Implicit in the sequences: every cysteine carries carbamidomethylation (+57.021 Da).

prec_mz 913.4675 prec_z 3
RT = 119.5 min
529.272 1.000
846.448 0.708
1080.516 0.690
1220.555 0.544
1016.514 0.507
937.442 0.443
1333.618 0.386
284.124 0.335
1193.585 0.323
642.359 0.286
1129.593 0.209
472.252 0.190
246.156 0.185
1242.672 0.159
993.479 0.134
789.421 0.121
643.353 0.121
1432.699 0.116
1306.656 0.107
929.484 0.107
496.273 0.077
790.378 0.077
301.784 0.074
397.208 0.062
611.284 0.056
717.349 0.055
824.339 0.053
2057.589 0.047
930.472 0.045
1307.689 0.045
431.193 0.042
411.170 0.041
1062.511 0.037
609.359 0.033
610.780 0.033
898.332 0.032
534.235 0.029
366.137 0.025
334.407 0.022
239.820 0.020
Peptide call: IEGSQQFFPADLVLLSM[Oxidation]GFLGPEAR - very strong, 99%
Modifications: oxidation on M17
Chemical formula: C125H192N30O37S
Theoretical neutral mass: 2737.3785 Da
Mass error: +0.8 ppm
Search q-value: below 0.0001
Precursor neutral mass: 2737.381 Da
Order not fixed by the main ion series: I1-F7, P9-D11, L12-V13, P22-E23, A24-R25
Peaks accounted for: {"y(5)": 529.272, "y(8)": 846.448, "y(10)": 1080.516, "b(11)": 1220.555, "y(10)-CH4SO": 1016.514, "b(8)": 937.442, "int. PAD": 284.124, "y(11)": 1193.585, "y(6)": 642.359, "y(11)-CH4SO": 1129.593, "y(4)": 472.252, "y(2)": 246.156, "y(9)": 993.479, "y(7)": 789.421, "b(13)": 1432.699, "y(9)-CH4SO": 929.484, "int. PADLV": 496.273, "b(7)": 790.378, "int. PADL": 397.208, "int. FPAD": 431.193, "y(10)-H2O": 1062.511, "int. PADLVL": 609.359}

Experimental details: The sample originates from Sordaria macrospora. The sample: strain: R19027 (wild type); genotype: wild type; genome: PRJNA391581; material: mycelium; time: 7 days; medium: BMM liquid medium; method: trypsin digestion, pH 8. Enzyme: trypsin.